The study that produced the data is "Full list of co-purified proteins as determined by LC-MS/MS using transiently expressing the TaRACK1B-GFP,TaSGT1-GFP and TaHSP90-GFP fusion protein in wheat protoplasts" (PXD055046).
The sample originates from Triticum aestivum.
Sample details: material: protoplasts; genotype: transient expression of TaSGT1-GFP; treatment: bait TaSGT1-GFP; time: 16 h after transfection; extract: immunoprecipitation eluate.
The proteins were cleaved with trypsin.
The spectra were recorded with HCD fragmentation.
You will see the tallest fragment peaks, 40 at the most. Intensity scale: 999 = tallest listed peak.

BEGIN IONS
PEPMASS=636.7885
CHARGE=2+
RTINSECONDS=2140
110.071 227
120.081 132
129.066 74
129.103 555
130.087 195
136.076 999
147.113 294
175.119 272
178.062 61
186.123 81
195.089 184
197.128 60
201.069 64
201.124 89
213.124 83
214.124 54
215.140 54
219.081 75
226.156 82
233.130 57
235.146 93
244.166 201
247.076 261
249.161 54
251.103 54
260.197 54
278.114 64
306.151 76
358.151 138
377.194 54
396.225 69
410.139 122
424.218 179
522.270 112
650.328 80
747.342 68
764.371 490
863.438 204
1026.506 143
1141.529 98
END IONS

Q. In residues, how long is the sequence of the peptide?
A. A total of 10 residues.

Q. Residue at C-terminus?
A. Arginine (R)

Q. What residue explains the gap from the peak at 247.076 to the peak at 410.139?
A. The residue mass of tyrosine (Y) is 163.063, which matches the gap of 163.063.

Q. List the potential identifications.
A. MDYVNQAFER
Confidence: 0.99
Also possible: none in contention

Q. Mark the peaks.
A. imm F 120.08 | imm Y 136.08 | y(1) 175.12 | a(2) 219.08 | b(2) 247.08 | b(3) 410.14 | y(4) 522.27 | y(5) 650.33 | y(6)-NH3 747.34 | y(6) 764.37 | y(7) 863.44 | y(8) 1026.51 | y(9) 1141.53

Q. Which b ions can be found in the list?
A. b2 and b3.

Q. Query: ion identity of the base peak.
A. m/z 136.076 is due to imm Y, that is, the immonium ion of tyrosine.

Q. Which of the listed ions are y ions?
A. y1, y4, y5, y6, y7, y8 and y9.

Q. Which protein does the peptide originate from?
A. cinnamyl-alcohol dehydrogenase (LOC123127221, A0A3B6NPP6), residues 328 to 337 (not unique: other genes encoding it, 2).